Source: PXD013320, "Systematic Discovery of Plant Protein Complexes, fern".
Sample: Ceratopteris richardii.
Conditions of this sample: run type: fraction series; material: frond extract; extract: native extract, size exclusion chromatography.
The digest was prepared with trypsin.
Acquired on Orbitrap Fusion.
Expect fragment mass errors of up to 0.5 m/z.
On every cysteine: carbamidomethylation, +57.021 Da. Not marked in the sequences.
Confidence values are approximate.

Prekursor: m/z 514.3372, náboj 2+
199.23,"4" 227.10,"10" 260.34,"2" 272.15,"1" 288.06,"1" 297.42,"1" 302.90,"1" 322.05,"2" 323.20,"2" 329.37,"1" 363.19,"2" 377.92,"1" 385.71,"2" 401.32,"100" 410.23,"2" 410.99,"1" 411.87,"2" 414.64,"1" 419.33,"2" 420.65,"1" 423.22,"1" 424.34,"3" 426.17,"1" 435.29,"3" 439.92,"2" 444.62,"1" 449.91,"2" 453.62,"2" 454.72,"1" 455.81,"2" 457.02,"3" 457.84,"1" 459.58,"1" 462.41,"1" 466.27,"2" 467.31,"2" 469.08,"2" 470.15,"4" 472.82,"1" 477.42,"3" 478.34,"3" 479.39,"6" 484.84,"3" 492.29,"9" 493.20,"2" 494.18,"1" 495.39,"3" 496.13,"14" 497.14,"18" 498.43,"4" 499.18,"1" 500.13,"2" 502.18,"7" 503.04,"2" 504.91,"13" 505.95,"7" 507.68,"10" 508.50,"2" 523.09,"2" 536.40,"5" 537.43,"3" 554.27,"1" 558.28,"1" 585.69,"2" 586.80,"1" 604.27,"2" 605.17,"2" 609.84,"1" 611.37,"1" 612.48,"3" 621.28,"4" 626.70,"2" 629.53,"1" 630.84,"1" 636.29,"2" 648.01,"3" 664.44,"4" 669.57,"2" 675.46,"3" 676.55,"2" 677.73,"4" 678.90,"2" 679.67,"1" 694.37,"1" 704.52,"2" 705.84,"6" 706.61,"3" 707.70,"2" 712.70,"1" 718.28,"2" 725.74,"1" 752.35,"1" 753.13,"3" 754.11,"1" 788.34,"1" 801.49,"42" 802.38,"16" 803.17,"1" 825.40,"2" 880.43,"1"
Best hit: ILPVLGIFR (99%)
PTMs: none
Molecular formula: C51H86N12O10
Theoretical neutral mass: 1026.6590 Da
Precursor error: +0.8 ppm
Matched intensity: 45%
Backbone bonds with an ion: 3 of 8
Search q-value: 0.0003
Protein: acetyl-CoA C-acyltransferase (KP509_02G094100, A0A8T2VFQ9)
Protein positions: 290-298
Organism: Ceratopteris richardii
Precursor neutral mass: 1026.660 Da
Ions assigned:
m/z 199.23: a2
m/z 227.10: b2
m/z 401.32: y7^2
m/z 435.29: y3
m/z 492.29: y4
m/z 493.20: y4+i
m/z 536.40: b5
m/z 537.43: b5+i
m/z 801.49: y7
m/z 802.38: y7+i